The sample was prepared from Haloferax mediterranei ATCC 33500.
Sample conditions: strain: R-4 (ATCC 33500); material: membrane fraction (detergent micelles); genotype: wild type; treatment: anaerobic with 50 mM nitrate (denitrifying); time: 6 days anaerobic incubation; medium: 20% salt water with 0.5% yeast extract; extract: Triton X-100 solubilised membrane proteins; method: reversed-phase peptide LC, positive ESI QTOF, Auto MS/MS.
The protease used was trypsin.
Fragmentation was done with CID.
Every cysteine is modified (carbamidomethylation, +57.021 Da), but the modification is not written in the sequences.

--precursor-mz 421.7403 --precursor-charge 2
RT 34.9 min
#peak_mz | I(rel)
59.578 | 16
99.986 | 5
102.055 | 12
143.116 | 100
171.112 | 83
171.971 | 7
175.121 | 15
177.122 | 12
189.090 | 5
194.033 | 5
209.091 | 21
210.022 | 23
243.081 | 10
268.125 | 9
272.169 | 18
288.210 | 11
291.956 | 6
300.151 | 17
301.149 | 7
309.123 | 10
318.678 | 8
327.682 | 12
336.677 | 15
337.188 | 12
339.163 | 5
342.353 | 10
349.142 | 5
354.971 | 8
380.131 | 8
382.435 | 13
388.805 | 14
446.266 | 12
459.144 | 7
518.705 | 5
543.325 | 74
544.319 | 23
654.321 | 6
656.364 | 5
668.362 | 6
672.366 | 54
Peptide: GIEPSALR, probability 95%
Chemical formula: C36H63N11O12; Precursor error: +0.3 ppm; Intensity explained: 58%; Cleavages seen: 4 of 7; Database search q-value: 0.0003; Protein: AAA family ATPase (spoVK, I3R831); Protein positions: 444-451; Measured neutral mass: 841.466 Da; Order taken from the database: G1-I2, S5-L7
Annotated peaks: 102.055 immonium E | 143.116 a2 | 171.112 b2 | 175.121 y1 | 272.169 y5 2+ | 300.151 b3 | 327.682 y6-H2O 2+ | 446.266 y4 | 543.325 y5 | 668.362 b7 | 672.366 y6